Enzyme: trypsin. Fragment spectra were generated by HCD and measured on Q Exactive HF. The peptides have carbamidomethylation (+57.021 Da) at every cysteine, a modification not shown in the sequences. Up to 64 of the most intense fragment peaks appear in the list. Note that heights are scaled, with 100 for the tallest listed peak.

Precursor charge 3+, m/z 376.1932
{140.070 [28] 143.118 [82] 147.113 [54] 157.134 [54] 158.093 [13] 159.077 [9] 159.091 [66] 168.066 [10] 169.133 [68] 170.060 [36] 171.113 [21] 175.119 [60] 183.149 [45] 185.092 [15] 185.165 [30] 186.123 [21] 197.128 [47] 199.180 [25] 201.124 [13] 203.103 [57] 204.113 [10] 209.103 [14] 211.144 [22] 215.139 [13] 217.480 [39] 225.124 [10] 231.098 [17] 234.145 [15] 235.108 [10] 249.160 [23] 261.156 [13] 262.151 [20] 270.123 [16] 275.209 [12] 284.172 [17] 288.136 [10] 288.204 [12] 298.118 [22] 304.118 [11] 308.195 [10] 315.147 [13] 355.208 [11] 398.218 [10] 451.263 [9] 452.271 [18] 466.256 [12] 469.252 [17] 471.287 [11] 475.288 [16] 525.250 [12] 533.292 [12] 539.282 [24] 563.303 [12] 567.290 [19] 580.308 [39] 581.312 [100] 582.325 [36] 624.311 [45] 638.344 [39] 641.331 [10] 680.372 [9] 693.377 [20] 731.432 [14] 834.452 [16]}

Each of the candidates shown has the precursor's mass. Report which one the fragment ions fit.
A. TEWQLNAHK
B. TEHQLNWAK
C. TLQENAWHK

(A)

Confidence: 99%
Fragment ions:
m/z 147.11: y(1)
m/z 284.17: y(2)
m/z 355.21: y(3)
m/z 469.25: y(4)
m/z 231.10: b(2)
m/z 203.10: a(2)
m/z 159.09: W immonium